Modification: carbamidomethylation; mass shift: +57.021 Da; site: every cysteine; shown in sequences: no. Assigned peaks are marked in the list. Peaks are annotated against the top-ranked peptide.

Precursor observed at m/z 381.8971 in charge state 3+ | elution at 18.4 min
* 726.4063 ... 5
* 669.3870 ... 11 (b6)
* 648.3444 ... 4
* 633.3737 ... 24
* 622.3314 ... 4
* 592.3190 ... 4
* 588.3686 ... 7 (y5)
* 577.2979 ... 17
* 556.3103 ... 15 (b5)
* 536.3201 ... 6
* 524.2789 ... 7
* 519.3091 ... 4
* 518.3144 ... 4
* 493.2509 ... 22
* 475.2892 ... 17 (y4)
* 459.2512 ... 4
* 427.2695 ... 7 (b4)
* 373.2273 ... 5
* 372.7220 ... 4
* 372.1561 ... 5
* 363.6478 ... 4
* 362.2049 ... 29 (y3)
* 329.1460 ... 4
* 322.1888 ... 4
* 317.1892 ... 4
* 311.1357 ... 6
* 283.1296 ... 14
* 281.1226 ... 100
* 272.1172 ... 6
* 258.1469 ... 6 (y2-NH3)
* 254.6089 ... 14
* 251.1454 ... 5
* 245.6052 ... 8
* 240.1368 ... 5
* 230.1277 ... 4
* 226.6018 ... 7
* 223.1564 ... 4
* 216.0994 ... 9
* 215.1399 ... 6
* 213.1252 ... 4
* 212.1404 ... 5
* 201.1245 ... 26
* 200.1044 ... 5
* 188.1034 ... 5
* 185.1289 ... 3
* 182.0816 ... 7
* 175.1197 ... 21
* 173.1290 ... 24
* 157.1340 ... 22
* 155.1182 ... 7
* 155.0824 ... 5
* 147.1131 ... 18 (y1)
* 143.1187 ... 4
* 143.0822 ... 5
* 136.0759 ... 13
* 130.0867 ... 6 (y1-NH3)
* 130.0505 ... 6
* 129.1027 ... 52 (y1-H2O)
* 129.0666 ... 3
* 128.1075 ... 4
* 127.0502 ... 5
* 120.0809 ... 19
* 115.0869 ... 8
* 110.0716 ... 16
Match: KVQAEIISQK
How sure: near certain
Alternative assignments: none
Elemental formula: C50H90N14O16
Precursor mass error: +3.1 ppm
Intensity explained: 24%
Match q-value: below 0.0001
Residues whose order the peaks leave open: K1-A4, S8-Q9

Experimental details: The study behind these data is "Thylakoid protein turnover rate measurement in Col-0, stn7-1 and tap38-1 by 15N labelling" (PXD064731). The sample derives from Arabidopsis thaliana. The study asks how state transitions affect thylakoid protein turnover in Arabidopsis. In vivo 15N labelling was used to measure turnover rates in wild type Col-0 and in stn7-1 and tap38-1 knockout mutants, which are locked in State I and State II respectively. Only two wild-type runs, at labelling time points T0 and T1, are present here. Sample conditions: strain: Col-0; genotype: wild type; treatment: 15N metabolic labelling. Digestion was done with trypsin. Data were collected with HCD fragmentation on Orbitrap Exploris 240.